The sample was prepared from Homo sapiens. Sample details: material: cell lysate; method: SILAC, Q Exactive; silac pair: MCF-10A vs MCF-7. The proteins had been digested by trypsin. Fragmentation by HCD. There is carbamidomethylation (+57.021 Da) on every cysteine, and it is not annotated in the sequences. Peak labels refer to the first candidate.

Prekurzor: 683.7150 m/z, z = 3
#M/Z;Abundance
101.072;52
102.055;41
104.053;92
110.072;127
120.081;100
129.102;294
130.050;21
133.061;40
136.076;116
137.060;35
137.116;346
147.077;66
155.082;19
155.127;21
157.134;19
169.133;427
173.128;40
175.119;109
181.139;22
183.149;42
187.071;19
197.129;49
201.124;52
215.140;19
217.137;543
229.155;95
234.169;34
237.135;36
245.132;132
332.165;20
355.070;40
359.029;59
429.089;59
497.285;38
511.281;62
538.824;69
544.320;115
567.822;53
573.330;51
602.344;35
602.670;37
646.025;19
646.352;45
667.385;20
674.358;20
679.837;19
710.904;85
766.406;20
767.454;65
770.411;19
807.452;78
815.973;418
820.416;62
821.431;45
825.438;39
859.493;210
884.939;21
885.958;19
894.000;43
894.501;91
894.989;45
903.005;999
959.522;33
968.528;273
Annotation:
y1 +R	175.12
y6	807.45
y8²⁺ +LR	538.82
y10²⁺ +KE	667.39
y11²⁺ +S	710.90
y12²⁺ +L	767.45
y13²⁺ +P	815.97
y14²⁺ +S	859.49
y14³⁺	573.33
y15²⁺ +S	903.01
y15³⁺	602.34
y16²⁺ +M	968.53
b2 +IM	245.13
b3 +S	332.17
y15-H2O²⁺	894.00
y15-NH3²⁺	894.50
y16-H2O²⁺	959.52
a2	217.14
internal LS-CO	173.13
internal LS	201.12
imm Q	101.07
imm E	102.06
imm M	104.05
imm Y	136.08
Putative IDs: {"IMSSPLSKELRQKYNVR": 0.99}
Modified residues: none
Monoisotopic mass: 2048.1201 Da
Cleavages seen: 10 of 16
Measured neutral mass: 2048.123 Da